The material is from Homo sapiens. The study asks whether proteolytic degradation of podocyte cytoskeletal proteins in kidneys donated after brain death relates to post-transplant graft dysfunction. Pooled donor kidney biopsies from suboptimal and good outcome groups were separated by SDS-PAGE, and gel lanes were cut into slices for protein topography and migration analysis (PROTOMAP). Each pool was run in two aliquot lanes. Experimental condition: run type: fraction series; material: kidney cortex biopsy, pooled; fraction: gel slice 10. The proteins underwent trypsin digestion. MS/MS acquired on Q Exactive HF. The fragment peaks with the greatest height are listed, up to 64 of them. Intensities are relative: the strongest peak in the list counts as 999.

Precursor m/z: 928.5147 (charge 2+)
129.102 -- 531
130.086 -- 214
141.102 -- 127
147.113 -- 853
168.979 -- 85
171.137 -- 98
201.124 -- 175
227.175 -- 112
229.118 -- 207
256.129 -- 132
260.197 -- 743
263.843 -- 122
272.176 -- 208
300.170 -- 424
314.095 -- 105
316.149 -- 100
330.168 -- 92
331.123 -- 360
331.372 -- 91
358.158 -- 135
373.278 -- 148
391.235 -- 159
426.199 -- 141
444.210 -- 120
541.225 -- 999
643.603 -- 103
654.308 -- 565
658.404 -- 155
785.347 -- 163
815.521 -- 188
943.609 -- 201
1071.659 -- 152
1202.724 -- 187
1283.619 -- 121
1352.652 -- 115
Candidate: [Gln->pyro-Glu]-QVSQDLMQKLESLILK [99%]
Mods: cyclisation to pyroglutamate on the N-terminus; Chemical formula: C82H142N20O26S; Theoretical neutral mass: 1855.0125 Da; Error: +1.3 ppm; Intensity explained: 77%; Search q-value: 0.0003; Protein match: FAST kinase domain-containing protein 5, mitochondrial (FASTKD5, Q7L8L6); Residues: 293-308; Organism: Homo sapiens; Measured neutral mass: 1855.015 Da; Order not fixed by the main ion series: Q1-Q4, L10-E11, S12-L13
What each peak is: 541.225 -> b5, 147.113 -> y1, 260.197 -> y2, 654.308 -> b6, 129.102 -> y1-H2O, 331.123 -> internal SQD, 130.086 -> y1-NH3, 229.118 -> internal DL, 943.609 -> y8, 815.521 -> y7, 1202.724 -> y10, 201.124 -> internal SL, 785.347 -> b7, 658.404 -> y11²⁺, 1071.659 -> y9, 373.278 -> y3, 426.199 -> b4, 1283.619 -> b11, 444.210 -> internal SQDL, 1352.652 -> b12-H2O, 227.175 -> internal LI